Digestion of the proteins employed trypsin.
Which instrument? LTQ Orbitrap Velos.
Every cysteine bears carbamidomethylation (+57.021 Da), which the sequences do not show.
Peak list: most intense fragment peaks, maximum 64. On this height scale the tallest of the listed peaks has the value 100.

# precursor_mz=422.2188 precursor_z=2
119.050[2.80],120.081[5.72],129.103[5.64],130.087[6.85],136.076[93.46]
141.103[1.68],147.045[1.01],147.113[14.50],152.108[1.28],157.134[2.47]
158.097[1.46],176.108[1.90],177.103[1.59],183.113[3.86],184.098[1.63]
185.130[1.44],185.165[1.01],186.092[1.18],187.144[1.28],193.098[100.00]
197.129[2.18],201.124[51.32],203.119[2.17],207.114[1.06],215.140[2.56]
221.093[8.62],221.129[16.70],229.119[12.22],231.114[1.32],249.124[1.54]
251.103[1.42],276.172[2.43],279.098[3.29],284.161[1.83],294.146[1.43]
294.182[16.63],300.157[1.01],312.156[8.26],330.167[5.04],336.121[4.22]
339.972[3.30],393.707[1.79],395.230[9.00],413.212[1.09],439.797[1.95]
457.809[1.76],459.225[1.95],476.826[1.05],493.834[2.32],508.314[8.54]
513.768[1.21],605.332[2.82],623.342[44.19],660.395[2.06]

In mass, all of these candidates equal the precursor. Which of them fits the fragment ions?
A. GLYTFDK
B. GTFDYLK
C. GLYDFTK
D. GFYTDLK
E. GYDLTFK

Option E: GYDLTFK. Ion types: b and y; matched: 2 for A, 2 for B, 3 for C, 2 for D and 8 for E.

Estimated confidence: 0.99
Annotation:
a2: 193.10
imm Y: 136.08
internal DL-CO: 201.12
y5: 623.34
internal TF-CO: 221.13
y2: 294.18
y1: 147.11
internal DL: 229.12
y3: 395.23
b2: 221.09
y4: 508.31
internal DLT-H2O: 312.16
y1-NH3: 130.09
imm F: 120.08
y1-H2O: 129.10
internal DLT: 330.17
b3: 336.12
internal YD: 279.10
y5-H2O: 605.33
internal LT: 215.14
y2-H2O: 276.17
internal LT-H2O: 197.13
y6^2: 393.71
internal TF: 249.12
internal YD-CO: 251.10
internal TF-H2O: 231.11
internal LT-CO: 187.14
parent-H2O^2: 413.21